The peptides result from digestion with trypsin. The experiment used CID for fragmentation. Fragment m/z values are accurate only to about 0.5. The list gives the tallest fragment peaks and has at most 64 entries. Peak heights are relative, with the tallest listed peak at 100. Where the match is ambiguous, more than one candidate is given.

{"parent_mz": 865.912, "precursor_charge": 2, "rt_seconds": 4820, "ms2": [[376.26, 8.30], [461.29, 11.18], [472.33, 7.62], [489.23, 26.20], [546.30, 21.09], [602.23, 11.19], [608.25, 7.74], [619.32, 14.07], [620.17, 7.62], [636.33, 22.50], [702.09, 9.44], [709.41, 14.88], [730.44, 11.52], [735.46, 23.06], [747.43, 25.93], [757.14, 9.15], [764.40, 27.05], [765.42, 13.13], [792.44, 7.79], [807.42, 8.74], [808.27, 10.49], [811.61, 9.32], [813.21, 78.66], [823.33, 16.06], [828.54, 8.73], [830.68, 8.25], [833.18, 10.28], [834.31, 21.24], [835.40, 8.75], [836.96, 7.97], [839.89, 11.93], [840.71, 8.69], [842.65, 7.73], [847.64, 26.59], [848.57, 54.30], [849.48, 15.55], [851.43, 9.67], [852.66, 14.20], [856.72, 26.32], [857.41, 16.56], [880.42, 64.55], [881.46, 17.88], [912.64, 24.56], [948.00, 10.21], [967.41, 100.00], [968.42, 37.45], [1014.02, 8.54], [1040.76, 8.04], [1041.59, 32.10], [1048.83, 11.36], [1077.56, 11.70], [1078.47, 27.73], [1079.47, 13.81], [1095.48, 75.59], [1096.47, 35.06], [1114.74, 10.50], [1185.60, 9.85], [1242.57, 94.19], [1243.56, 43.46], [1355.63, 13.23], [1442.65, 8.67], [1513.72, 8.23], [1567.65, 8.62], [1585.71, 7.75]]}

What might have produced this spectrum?
FNNLFQSGNYQEAAK
Conf.: secure
Other candidates: none

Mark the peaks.
376.26: b(3)
461.29: a(4)
472.33: b(4)-NH3
489.23: b(4)
546.30: y(5)
608.25: a(5)
619.32: b(5)-NH3
620.17: b(5)-NH3 iso1
636.33: b(5)
709.41: y(6)
735.46: y(13)++
747.43: b(6)-NH3
764.40: b(6)
765.42: b(6) iso1
792.44: y(14)++
823.33: y(7)
834.31: b(7)-NH3
835.40: b(7)-NH3 iso1
851.43: b(7)
856.72: parent-H2O++
880.42: y(8)
881.46: y(8) iso1
967.41: y(9)
968.42: y(9) iso1
1078.47: y(10)-NH3
1079.47: y(10)-NH3 iso1
1095.48: y(10)
1096.47: y(10) iso1
1185.60: b(10)
1242.57: y(11)
1243.56: y(11) iso1
1355.63: y(12)
1442.65: b(12)
1513.72: b(13)
1567.65: b(14)-NH3

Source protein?
Clathrin heavy chain (A0A8W8KCV2), residues 374 to 388; number of other genes with the same peptide: 1.